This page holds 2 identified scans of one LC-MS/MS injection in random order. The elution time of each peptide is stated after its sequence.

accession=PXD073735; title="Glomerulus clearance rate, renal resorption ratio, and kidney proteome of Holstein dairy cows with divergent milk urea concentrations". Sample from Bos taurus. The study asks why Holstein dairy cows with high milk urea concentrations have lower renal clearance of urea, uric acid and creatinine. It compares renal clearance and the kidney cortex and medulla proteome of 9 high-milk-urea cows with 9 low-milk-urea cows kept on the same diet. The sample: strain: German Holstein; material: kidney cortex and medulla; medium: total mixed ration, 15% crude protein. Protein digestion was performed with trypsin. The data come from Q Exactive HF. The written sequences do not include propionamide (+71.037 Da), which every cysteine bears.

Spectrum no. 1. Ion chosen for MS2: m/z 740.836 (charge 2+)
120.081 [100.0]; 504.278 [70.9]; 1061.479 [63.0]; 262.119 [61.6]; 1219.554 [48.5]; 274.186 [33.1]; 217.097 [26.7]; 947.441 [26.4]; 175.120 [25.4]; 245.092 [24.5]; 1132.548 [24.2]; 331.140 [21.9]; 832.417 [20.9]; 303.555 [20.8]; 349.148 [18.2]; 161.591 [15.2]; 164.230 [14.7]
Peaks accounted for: y1 at 175.120, y2 at 274.186, y4 at 504.278, y7 at 832.417, y8 at 947.441, y9 at 1061.479, y11 at 1219.554, b2 at 262.119, b3 at 349.148, b2-NH3 at 245.092, b3-H2O at 331.140, Imm-F at 120.081
Top hit: FNSANDDNVTQ(+0.98)VR
Match confidence: probable
Other contenders: FNSANDDN(+0.98)VTQVR [outside chance]
tR = 30.8 min

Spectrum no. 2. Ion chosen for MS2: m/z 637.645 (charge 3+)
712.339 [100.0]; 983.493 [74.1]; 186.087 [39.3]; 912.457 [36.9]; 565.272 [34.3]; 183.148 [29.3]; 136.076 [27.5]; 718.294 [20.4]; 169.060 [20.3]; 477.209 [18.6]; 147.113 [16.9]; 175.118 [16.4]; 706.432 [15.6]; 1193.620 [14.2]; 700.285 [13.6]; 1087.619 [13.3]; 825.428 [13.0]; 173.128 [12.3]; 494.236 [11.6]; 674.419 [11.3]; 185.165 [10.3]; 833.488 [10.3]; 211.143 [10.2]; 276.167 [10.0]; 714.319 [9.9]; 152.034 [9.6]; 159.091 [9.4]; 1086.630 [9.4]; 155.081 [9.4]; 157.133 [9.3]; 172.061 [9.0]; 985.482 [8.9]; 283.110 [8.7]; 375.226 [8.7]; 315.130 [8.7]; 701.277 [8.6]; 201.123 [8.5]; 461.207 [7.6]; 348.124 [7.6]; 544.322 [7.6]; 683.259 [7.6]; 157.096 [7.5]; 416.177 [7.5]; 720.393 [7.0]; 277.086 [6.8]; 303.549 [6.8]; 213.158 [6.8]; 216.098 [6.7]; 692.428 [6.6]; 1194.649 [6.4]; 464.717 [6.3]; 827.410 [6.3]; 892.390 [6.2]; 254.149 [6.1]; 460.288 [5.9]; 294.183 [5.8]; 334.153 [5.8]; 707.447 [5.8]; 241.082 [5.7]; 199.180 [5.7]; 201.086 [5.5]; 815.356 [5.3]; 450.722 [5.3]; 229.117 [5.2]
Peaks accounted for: y1 at 175.118, y2 at 276.167, y3 at 494.236, y4 at 565.272, y5 at 712.339, y6 at 825.428, y7 at 912.457, y8 at 983.493, y10 at 1193.620, b2 at 186.087, b3 at 315.130, b4 at 416.177, b7 at 718.294, b8 at 815.356, y3-NH3 at 477.209, b2-NH3 at 169.060, b7-H2O at 700.285, b7-NH3 at 701.277, int. SI-CO at 173.128, int. PI-CO at 183.148, int. SI at 201.123, int. PI at 211.143, int. TN at 216.098, Imm-W at 159.091
Top hit: GQETSTNPIASIFAW(+31.99)TR
Match confidence: probable
tR = 83.2 min